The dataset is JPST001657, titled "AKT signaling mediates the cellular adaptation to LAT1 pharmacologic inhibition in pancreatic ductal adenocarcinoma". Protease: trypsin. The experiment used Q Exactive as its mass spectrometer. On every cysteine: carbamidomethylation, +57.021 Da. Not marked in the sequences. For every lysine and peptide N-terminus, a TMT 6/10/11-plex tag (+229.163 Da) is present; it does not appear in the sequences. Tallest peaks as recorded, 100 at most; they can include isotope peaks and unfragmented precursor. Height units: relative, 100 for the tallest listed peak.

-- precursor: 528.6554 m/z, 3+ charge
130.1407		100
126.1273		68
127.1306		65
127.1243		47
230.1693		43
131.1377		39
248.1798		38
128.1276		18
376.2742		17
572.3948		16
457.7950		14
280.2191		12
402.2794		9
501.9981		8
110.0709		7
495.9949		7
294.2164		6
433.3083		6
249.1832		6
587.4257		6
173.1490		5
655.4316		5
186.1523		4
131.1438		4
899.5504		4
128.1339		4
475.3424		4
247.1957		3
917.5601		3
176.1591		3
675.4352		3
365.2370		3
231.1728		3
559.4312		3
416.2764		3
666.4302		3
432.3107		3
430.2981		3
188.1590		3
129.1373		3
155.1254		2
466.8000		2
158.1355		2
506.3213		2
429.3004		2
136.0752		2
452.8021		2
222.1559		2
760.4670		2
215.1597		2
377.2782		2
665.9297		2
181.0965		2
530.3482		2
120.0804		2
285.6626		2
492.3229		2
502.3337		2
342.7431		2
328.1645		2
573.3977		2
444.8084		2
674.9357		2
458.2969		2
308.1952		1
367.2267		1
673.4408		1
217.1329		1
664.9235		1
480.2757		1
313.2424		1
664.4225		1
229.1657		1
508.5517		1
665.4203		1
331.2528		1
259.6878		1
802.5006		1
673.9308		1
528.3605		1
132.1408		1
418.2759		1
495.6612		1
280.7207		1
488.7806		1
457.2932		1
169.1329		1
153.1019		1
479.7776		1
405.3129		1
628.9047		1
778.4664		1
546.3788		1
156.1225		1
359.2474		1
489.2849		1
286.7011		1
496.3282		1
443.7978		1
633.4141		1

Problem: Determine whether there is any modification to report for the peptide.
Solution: Yes, the peptide bears phosphorylation on T4.

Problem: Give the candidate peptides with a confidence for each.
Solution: KPFT[+79.9663]PVK, near certain, 99%

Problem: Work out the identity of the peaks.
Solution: 376.27 y1, 475.34 y2, 572.39 y3, 286.70 y3^2+, 587.43 b1, 294.22 b1^2+, 342.74 b2^2+, 416.28 b3^2+, 359.25 y1-NH3, 655.43 y4-H3PO4, 802.50 y5-H3PO4, 899.55 y6-H3PO4, 457.80 b4-H3PO4^2+, 506.32 b5-H3PO4^2+, 559.43 a1, 495.99 precursor-H3PO4^3+, 120.08 immonium F, 230.17 cleaved tag, 126.13 tag reporter, 127.12 tag reporter, 127.13 tag reporter, 128.13 tag reporter, 128.13 tag reporter, 129.14 tag reporter, 130.14 tag reporter, 131.14 tag reporter, 131.14 tag reporter, 132.14 tag reporter M+1, 231.17 cleaved tag M+1, 377.28 y1 M+1, 458.30 b4-H3PO4^2+ M+1, 496.33 precursor-H3PO4^3+ M+1, 573.40 y3 M+1

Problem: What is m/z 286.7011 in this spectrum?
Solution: The ion observed at m/z 286.7011 is y3^2+. It represents the last 3 residues (PVK), charge 2+.

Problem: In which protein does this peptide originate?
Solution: Phenylalanine--tRNA ligase alpha subunit (FARSA, Q9Y285), residues 343 to 349.

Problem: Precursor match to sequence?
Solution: Error -0.8 ppm vs. calculated m/z 528.6558.

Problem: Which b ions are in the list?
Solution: b1, b2 and b3.